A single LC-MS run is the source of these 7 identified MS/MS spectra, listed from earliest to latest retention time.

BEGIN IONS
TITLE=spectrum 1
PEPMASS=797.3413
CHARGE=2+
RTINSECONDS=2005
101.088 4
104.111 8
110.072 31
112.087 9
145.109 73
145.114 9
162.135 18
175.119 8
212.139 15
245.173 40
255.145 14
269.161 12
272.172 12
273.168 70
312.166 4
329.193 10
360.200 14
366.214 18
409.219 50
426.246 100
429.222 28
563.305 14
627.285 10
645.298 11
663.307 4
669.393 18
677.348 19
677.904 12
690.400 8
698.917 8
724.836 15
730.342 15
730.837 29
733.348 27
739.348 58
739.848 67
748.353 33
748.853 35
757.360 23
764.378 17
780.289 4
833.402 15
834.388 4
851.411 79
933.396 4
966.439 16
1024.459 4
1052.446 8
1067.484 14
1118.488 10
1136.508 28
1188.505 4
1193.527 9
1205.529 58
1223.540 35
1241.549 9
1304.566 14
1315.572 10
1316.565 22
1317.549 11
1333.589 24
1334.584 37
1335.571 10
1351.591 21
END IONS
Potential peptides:
1) (+144.10)-QSS(+79.97)TDSSGGHPGPR	confident
Ion assignments:
m/z 110.072: immonium H
m/z 112.087: immonium R-NH3
m/z 145.109: intact tag
m/z 175.119: y(1)
m/z 245.173: a(1)
m/z 255.145: y(2)-NH3
m/z 272.172: y(2)
m/z 273.168: b(1)
m/z 312.166: y(3)-NH3
m/z 329.193: y(3)
m/z 360.200: b(2)
m/z 409.219: y(4)-NH3
m/z 426.246: y(4)
m/z 429.222: b(3)-H3PO4
m/z 563.305: y(5)
m/z 645.298: b(5)-H3PO4
m/z 677.348: y(7)
m/z 748.353: parent-H3PO4++
m/z 748.853: parent-H3PO4++ isotope
m/z 764.378: y(8)
m/z 833.402: y(9)-H2O
m/z 834.388: y(9)-NH3
m/z 851.411: y(9)
m/z 933.396: b(9)-H3PO4
m/z 966.439: y(10)
m/z 1067.484: y(11)
m/z 1136.508: y(12)-H3PO4
m/z 1223.540: y(13)-H3PO4

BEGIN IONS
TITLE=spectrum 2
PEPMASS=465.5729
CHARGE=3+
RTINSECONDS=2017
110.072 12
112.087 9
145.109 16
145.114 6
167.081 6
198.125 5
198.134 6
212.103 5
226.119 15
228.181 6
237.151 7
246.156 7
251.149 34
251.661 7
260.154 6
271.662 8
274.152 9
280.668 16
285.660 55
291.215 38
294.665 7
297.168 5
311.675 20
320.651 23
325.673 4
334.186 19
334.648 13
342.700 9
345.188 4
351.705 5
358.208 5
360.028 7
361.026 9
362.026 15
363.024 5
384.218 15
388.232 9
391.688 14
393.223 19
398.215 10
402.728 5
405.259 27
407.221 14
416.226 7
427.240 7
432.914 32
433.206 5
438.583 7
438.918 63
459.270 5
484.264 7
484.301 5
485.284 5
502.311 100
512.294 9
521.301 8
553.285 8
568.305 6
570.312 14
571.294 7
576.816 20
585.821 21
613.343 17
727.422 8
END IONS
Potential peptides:
1) (+144.10)-EARS(+79.97)PQPNK(+144.10)	confident
Ion assignments:
m/z 112.087: immonium R-NH3
m/z 145.109: intact tag
m/z 198.125: int(PQ-CO)
m/z 212.103: int(PN)
m/z 226.119: int(PQ)
m/z 246.156: a(1)
m/z 251.149: b(3)++
m/z 251.661: y(3)++
m/z 274.152: b(1)
m/z 285.660: b(4)-H3PO4++
m/z 291.215: y(1)
m/z 334.186: b(5)-H3PO4++
m/z 334.648: b(4)++
m/z 345.188: b(2)
m/z 388.232: y(2)-NH3
m/z 398.215: b(6)-H3PO4++
m/z 405.259: y(2)
m/z 432.914: parent-H3PO4+++
m/z 484.264: b(3)-NH3
m/z 484.301: y(3)-H2O
m/z 485.284: y(3)-NH3
m/z 502.311: y(3)
m/z 512.294: y(8)-H3PO4++
m/z 570.312: b(4)-H3PO4
m/z 613.343: y(4)-NH3
m/z 727.422: y(5)

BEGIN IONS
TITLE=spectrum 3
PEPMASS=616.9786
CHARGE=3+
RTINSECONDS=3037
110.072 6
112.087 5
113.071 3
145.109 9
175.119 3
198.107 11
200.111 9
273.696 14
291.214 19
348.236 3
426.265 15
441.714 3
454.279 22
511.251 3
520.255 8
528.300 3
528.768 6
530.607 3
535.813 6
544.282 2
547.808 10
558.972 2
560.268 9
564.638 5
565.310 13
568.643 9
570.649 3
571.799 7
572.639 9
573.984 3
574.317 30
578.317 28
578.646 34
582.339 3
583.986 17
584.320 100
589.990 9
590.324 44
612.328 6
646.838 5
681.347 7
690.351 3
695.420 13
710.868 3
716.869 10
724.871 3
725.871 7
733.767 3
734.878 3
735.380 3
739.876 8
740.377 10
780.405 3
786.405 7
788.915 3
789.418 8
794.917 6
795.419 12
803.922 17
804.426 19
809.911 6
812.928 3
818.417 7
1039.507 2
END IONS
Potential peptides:
1) (+144.10)-RASS(+79.97)ENERLQYK(+144.10)	probable
2) (+144.10)-RAS(+79.97)SENERLQYK(+144.10)	unlikely
Ion assignments (top candidate):
m/z 112.087: immonium R-NH3
m/z 145.109: intact tag
m/z 291.214: y(1)
m/z 426.265: y(5)++
m/z 454.279: y(2)
m/z 528.300: b(4)-H3PO4
m/z 528.768: b(8)-H3PO4++
m/z 547.808: y(7)++
m/z 565.310: y(3)-NH3
m/z 582.339: y(3)
m/z 584.320: parent-H3PO4+++
m/z 612.328: y(8)++
m/z 646.838: y(9)-H3PO4++
m/z 690.351: y(10)-H3PO4++
m/z 695.420: y(4)
m/z 725.871: y(11)-H3PO4++

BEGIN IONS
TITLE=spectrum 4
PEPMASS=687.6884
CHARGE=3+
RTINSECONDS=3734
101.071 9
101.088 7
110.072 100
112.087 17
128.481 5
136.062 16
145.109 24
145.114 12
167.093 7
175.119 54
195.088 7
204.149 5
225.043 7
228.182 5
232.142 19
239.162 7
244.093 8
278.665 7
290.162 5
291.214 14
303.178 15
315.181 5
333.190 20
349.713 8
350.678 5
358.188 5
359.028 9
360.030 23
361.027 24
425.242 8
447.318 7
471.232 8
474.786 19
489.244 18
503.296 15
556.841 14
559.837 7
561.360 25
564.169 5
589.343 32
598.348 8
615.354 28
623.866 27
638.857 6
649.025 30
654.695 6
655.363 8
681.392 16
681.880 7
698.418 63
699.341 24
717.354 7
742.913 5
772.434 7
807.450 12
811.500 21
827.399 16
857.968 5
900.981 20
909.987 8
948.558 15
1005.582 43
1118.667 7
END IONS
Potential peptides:
1) (+144.10)-STSS(+79.97)IDQLGHLHNK(+144.10)R	probable
2) (+144.10)-STS(+79.97)SIDQLGHLHNK(+144.10)R	unlikely
Ion assignments (top candidate):
m/z 101.071: immonium Q
m/z 110.072: immonium H
m/z 112.087: immonium R-NH3
m/z 145.109: intact tag
m/z 167.093: int(GH-CO)
m/z 175.119: y(1)
m/z 195.088: int(GH)
m/z 204.149: a(1)
m/z 232.142: b(1)
m/z 244.093: int(DQ)
m/z 315.181: b(2)-H2O
m/z 333.190: b(2)
m/z 349.713: y(4)++
m/z 447.318: y(2)
m/z 474.786: y(6)++
m/z 489.244: b(4)-H3PO4
m/z 503.296: y(7)++
m/z 559.837: y(8)++
m/z 561.360: y(3)
m/z 615.354: y(9)-NH3++
m/z 623.866: y(9)++
m/z 698.418: y(4)
m/z 717.354: b(6)-H3PO4
m/z 772.434: y(12)-H3PO4++
m/z 811.500: y(5)
m/z 948.558: y(6)
m/z 1005.582: y(7)
m/z 1118.667: y(8)

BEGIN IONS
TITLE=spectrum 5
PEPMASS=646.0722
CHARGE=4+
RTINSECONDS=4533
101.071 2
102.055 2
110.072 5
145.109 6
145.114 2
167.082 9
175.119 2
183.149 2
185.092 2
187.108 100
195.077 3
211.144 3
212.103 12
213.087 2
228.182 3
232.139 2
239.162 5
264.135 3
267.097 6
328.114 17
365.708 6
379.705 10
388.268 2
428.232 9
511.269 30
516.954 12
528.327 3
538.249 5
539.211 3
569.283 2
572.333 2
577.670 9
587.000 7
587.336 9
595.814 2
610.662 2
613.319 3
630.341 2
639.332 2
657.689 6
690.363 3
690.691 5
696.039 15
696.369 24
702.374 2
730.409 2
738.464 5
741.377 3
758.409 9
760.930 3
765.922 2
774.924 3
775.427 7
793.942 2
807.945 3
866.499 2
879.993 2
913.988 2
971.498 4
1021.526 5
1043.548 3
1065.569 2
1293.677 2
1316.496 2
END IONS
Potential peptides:
1) (+144.10)-SQNRQPPS(+79.97)PASK(+144.10)PLPDDPNPA	confident
Ion assignments:
m/z 101.071: immonium Q
m/z 145.109: intact tag
m/z 183.149: int(PL-CO)
m/z 185.092: int(PD-CO)
m/z 187.108: y(2)
m/z 211.144: int(PL)
m/z 212.103: int(PN)
m/z 213.087: int(PD)
m/z 232.139: b(1)
m/z 328.114: int(PDD)
m/z 379.705: b(5)++
m/z 428.232: b(6)++
m/z 511.269: b(8)-H3PO4++
m/z 528.327: int(PASK(+144.10))
m/z 538.249: int(PLPDD)
m/z 539.211: int(PDDPN)
m/z 595.814: y(10)-NH3++
m/z 613.319: b(4)-NH3
m/z 630.341: b(4)
m/z 639.332: y(11)-NH3++
m/z 690.363: b(16)+++
m/z 730.409: a(5)
m/z 738.464: int(PASK(+144.10)PL)
m/z 741.377: y(19)+++
m/z 758.409: b(5)
m/z 774.924: b(12)-H3PO4++
m/z 879.993: b(14)-H3PO4++
m/z 1021.526: b(8)-H3PO4
m/z 1043.548: b(17)-H3PO4++

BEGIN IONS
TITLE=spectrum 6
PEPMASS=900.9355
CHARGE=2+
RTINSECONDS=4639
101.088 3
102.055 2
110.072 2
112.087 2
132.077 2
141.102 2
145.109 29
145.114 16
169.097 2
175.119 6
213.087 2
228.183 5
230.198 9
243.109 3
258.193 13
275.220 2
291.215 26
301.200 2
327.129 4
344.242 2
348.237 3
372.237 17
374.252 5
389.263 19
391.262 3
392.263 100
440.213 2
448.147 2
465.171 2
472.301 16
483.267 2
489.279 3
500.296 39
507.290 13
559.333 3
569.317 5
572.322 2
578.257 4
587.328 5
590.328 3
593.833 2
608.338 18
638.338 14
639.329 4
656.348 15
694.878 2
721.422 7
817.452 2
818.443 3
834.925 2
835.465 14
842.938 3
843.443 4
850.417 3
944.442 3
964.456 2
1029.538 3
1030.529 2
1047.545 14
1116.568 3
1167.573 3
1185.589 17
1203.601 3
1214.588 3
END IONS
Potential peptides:
1) (+144.10)-LNQSS(+79.97)PDNLTDTK(+144.10)	confident
Ion assignments:
m/z 145.109: intact tag
m/z 213.087: int(PD)
m/z 230.198: a(1)
m/z 243.109: int(NQ)
m/z 258.193: b(1)
m/z 291.215: y(1)
m/z 327.129: int(PDN)
m/z 344.242: a(2)
m/z 372.237: b(2)
m/z 374.252: y(2)-H2O
m/z 392.263: y(2)
m/z 440.213: int(PDNL)
m/z 472.301: a(3)
m/z 483.267: b(3)-NH3
m/z 489.279: y(3)-H2O
m/z 500.296: b(3)
m/z 507.290: y(3)
m/z 559.333: a(4)
m/z 569.317: b(4)-H2O
m/z 587.328: b(4)
m/z 590.328: y(4)-H2O
m/z 608.338: y(4)
m/z 656.348: b(5)-H3PO4
m/z 721.422: y(5)
m/z 817.452: y(6)-H2O
m/z 818.443: y(6)-NH3
m/z 835.465: y(6)
m/z 1029.538: y(8)-H2O
m/z 1047.545: y(8)
m/z 1116.568: y(9)-H3PO4
m/z 1203.601: y(10)-H3PO4

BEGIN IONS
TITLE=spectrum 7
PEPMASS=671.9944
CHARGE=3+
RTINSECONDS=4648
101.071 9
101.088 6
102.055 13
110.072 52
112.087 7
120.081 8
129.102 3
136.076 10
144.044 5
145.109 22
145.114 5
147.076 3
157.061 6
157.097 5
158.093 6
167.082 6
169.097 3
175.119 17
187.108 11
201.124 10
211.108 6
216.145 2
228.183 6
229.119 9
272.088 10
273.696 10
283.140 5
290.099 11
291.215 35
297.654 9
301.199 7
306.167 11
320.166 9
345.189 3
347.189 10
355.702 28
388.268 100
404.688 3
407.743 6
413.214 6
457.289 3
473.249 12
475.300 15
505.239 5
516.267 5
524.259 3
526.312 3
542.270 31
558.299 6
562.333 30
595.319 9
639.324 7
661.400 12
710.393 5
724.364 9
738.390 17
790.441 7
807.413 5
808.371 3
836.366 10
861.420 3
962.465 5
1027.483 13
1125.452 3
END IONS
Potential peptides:
1) (+144.10)-AEQS(+79.97)PVSSDVEVSSPK(+144.10)	confident
Ion assignments:
m/z 101.071: immonium Q
m/z 102.055: immonium E
m/z 145.109: intact tag
m/z 169.097: int(VS-H2O)
m/z 187.108: int(VS)
m/z 201.124: int(VE-CO)
m/z 211.108: int(VE-H2O)
m/z 216.145: b(1)
m/z 229.119: int(VE)
m/z 272.088: int(SSD-H2O)
m/z 290.099: int(SSD)
m/z 291.215: y(1)
m/z 345.189: b(2)
m/z 388.268: y(2)
m/z 457.289: y(3)-H2O
m/z 473.249: b(3)
m/z 475.300: y(3)
m/z 542.270: b(4)-H3PO4
m/z 562.333: y(4)
m/z 661.400: y(5)
m/z 738.390: b(6)-H3PO4
m/z 790.441: y(6)
m/z 808.371: a(6)
m/z 836.366: b(6)
m/z 1027.483: b(9)-H3PO4
m/z 1125.452: b(9)

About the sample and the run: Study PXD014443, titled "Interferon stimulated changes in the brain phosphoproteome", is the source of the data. Organism: Mus musculus. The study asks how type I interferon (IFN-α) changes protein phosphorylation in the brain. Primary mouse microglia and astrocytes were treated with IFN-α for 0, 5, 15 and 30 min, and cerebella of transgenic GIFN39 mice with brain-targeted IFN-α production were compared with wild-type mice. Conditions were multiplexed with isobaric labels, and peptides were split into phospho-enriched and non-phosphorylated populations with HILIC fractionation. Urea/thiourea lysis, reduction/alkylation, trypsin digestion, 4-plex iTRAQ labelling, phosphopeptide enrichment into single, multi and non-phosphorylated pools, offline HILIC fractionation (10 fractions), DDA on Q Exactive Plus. Experimental condition: material: primary astrocytes; extract: singly phosphorylated peptides; fraction: 2. The protease here was trypsin.